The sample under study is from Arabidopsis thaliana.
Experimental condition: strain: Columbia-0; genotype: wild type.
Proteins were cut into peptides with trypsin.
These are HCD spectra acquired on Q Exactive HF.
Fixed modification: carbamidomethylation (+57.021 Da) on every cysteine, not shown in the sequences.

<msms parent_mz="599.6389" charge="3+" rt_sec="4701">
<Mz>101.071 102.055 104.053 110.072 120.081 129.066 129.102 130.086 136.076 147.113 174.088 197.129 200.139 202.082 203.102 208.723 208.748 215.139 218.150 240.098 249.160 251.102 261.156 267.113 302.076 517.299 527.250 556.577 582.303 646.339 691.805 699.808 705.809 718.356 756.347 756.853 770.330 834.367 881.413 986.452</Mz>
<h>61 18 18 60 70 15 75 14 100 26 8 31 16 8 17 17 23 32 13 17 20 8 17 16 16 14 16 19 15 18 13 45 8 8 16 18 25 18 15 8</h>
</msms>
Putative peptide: ELDYLKNQFEAEVAK
ID confidence: 0.90
Modified residues: none; Chemical formula: C81H125N19O27; Calculated mass: 1795.8992 Da; Bond coverage: 5 of 14; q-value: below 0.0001; Protein: DNA-directed RNA polymerases II, IV and V subunit 11 (NRPB11, Q38859); Protein's organism: Arabidopsis thaliana; Residues the ladder does not order: E1-L5, K6-F9, A11-V13
Annotated peaks: Q immonium = 101.071 | a(1)+ = 102.055 | F immonium = 120.081 | y(1)-H2O+ = 129.102 | y(1)-NH3+ = 130.086 | Y immonium = 136.076 | y(1)+ = 147.113 | y(2)-H2O+ = 200.139 | a(2)+ = 215.139 | y(2)+ = 218.150 | y(5)+ = 517.299 | y(10)++ = 582.303 | y(6)+ = 646.339